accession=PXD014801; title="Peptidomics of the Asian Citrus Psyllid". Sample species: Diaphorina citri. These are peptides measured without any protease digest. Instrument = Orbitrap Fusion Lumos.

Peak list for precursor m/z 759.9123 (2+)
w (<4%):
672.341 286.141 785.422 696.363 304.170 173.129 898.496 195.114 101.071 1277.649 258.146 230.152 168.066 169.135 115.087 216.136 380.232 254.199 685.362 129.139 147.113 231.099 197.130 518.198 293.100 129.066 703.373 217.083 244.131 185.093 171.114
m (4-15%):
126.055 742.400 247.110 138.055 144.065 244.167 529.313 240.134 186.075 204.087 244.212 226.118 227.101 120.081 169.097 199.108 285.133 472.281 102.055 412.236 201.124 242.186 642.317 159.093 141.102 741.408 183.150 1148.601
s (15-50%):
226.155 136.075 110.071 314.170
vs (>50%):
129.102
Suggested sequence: IKESYILNENAPK (0.90)
PTMs: none; Mass error: +0.7 ppm; Share of listed intensity explained: 41%; Backbone bonds with an ion: 8 of 12; From protein: Uncharacterized protein LOC103515795 isoform X1 (LOC103515795, A0A1S3DC48); Position in protein: 81-93; Protein's organism: Diaphorina citri; Order not shown by the fragments: S4-Y5, N8-A11
Ion assignments:
immonium E 102.055
y1-H2O 129.102
immonium Y 136.075
y1 147.113
y2-H2O 226.155
b2 242.186
y2 244.167
y6 672.341
y12^2 703.373
y7 785.422
y8 898.496
y10 1148.601
y11 1277.649